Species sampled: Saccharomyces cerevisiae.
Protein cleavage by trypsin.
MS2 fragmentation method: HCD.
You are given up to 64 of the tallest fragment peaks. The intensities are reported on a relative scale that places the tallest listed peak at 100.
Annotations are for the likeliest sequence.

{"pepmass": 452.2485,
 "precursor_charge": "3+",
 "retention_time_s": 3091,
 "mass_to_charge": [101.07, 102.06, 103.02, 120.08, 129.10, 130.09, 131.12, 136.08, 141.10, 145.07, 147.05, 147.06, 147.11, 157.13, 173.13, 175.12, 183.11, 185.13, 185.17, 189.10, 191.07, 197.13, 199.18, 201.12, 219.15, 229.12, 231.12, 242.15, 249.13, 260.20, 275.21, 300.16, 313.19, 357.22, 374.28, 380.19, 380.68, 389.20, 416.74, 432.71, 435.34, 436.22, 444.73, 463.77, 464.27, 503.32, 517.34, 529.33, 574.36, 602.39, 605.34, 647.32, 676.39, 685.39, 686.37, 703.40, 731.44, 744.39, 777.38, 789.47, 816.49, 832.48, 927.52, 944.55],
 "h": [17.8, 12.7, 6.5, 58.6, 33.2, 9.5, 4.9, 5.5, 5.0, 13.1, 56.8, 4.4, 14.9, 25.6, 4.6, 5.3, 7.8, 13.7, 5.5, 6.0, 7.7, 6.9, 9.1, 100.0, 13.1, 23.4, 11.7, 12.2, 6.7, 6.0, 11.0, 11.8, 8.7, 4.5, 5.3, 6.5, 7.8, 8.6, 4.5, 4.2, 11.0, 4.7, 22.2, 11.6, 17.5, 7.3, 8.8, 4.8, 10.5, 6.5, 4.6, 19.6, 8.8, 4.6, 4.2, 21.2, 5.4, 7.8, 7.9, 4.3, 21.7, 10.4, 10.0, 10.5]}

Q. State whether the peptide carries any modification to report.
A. None to report.

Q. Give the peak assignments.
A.
y1: 147.11
y2: 260.20
y4: 503.32
y5: 602.39
y6: 731.44
y7: 832.48
y7^2+: 416.74
y1-18: 129.10
y1-17: 130.09
y6-18^2+: 357.22
a1: 102.06
a2: 249.13
Imm-F: 120.08

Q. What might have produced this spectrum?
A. EFFVTEVDKLK
Probability: 99%

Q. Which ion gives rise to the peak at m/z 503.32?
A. m/z 503.32 is assigned as y4, that is, the last 4 residues (DKLK), charge 1+.